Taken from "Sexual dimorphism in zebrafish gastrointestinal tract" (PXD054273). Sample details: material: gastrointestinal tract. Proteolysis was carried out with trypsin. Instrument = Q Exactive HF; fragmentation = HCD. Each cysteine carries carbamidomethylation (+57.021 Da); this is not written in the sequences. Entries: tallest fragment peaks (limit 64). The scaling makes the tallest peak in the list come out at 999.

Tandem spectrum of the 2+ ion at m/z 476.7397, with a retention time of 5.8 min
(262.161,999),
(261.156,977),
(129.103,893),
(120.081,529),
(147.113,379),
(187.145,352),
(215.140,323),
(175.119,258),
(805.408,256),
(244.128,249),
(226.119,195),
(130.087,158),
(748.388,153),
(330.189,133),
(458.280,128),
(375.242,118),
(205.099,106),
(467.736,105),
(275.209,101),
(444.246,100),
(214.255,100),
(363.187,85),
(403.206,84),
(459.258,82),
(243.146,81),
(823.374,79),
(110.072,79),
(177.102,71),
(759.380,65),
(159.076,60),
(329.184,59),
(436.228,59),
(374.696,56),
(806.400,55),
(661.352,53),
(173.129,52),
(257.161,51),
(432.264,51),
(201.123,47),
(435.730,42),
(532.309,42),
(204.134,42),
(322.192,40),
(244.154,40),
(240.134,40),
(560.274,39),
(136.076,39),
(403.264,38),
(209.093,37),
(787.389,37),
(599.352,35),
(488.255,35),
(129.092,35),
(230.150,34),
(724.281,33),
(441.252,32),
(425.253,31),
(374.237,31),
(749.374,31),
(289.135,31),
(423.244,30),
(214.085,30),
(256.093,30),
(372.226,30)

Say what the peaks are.
147.113 is y1; 275.209 is y2; 403.264 is y3; 532.309 is y4; 661.352 is y5; 748.388 is y6; 374.696 is y6^2+; 805.408 is y7; 403.206 is y7^2+; 205.099 is b2; 129.103 is y1-18; 130.087 is y1-17; 787.389 is y7-18; 177.102 is a2; 467.736 is p-18^2+; 120.081 is F immonium

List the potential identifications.
FGSEEQKK
Confidence: 99%